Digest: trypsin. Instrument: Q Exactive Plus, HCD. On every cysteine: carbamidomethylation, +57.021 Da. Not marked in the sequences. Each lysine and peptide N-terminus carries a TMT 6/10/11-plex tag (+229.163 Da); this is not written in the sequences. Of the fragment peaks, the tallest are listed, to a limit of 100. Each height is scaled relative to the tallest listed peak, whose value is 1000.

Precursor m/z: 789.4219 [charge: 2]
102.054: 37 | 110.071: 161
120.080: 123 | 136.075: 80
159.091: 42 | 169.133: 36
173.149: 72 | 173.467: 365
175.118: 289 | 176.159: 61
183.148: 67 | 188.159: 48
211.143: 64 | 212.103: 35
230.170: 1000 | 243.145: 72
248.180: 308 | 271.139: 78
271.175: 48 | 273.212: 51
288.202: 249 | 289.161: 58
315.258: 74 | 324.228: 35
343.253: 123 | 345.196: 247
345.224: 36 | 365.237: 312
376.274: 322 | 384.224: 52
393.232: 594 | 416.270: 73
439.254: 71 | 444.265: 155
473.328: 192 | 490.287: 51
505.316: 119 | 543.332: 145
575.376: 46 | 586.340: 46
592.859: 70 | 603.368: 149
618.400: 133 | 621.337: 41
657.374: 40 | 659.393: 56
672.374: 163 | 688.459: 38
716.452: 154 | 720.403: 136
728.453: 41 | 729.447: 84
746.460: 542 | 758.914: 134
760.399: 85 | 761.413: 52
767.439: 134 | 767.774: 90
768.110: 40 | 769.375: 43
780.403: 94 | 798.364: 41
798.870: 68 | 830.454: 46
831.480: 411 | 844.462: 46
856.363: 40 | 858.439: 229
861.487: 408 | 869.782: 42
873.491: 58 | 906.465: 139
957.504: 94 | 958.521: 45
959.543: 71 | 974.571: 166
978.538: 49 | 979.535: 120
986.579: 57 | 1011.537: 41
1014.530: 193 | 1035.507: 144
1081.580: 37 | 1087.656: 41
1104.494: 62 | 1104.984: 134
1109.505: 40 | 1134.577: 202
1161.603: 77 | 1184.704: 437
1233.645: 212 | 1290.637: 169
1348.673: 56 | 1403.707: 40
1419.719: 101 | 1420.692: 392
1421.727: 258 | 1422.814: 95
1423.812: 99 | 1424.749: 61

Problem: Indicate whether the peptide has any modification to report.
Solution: Negative.

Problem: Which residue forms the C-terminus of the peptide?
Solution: Residue: arginine (R).

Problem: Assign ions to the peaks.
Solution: imm E 102.054; imm F 120.080; y1 175.118; cleaved tag 230.170; y2-NH3 271.175; y2 288.202; b1 345.196; a2 416.270; b2 444.265; b3 543.332; y5 621.337; b4 672.374; y6 720.403; b6 858.439; y8 906.465; b7 957.504; b8 1014.530; y9 1035.507; y10 1134.577; b9 1161.603; y11 1233.645; b10 1290.637

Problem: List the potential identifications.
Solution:
* DVVEGEVGFEIR 99%